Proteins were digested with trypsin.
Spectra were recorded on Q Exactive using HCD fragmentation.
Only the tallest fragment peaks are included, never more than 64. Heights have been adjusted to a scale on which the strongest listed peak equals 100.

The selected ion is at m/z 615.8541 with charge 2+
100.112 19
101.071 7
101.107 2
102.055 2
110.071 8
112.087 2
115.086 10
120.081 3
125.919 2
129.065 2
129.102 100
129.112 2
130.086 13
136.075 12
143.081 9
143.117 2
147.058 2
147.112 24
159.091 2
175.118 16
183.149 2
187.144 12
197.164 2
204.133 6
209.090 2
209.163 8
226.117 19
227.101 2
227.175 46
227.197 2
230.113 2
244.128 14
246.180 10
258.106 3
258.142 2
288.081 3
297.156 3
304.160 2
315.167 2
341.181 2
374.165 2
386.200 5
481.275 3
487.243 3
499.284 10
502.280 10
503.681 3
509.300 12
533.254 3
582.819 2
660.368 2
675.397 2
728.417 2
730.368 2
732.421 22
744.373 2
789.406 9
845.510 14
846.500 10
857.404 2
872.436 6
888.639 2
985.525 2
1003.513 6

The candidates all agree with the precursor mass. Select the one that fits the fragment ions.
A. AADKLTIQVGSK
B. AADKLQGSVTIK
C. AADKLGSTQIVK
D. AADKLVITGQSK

C = AADKLGSTQIVK. Matching b and y ions: 7 for A, 7 for B, 11 for C and 7 for D.

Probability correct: 99%
Annotation: 147.112 y1 | 246.180 y2 | 675.397 y6 | 732.421 y7 | 845.510 y8 | 143.081 b2 | 258.106 b3 | 386.200 b4 | 499.284 b5 | 872.436 b9 | 985.525 b10 | 129.102 y1-18 | 130.086 y1-17 | 481.275 b5-18 | 115.086 a2 | 230.113 a3 | 258.142 internal-LGS | 315.167 internal-ADK | 374.165 internal-GSTQ | 101.071 imm. Q | 101.107 imm. K